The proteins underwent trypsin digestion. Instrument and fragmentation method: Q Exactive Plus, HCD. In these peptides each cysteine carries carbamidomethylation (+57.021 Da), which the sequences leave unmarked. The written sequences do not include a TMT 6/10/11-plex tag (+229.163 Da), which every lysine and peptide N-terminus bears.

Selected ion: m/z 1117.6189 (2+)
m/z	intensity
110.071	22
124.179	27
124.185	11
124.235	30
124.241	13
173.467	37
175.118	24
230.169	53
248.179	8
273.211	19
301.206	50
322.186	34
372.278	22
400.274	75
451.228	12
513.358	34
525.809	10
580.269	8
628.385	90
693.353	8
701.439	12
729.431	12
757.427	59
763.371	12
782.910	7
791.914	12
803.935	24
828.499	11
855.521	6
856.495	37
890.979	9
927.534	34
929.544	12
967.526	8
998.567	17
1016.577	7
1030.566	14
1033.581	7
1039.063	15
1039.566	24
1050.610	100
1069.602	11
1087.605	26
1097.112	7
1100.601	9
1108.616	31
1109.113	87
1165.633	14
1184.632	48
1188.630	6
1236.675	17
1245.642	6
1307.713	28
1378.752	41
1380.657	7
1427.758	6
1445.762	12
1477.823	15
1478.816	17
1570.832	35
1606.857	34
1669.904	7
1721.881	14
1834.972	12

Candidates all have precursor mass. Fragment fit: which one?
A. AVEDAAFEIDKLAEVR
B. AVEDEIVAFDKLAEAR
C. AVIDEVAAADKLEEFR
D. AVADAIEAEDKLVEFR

C
Matching the b and y ions to the spectrum gives 6 for A, 6 for B, 27 for C and 8 for D.

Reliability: 0.99
Matched peaks: 175.12: y1, 230.17: whole tag, 273.21: a1, 301.21: b1, 322.19: y2, 372.28: a2, 400.27: b2, 451.23: y3, 513.36: b3, 580.27: y4, 628.39: b4, 693.35: y5, 729.43: a5, 757.43: b5, 803.94: y12(2+), 828.50: a6, 856.50: b6, 927.53: b7, 967.53: y15(2+), 998.57: b8, 1030.57: b15(2+), 1033.58: y6-NH3, 1050.61: y6, 1069.60: b9, 1108.62: parent-H2O(2+), 1109.11: parent-NH3(2+), 1165.63: y7, 1184.63: b10, 1236.68: y8, 1307.71: y9, 1378.75: y10, 1477.82: y11, 1478.82: y11 13C, 1606.86: y12, 1721.88: y13, 1834.97: y14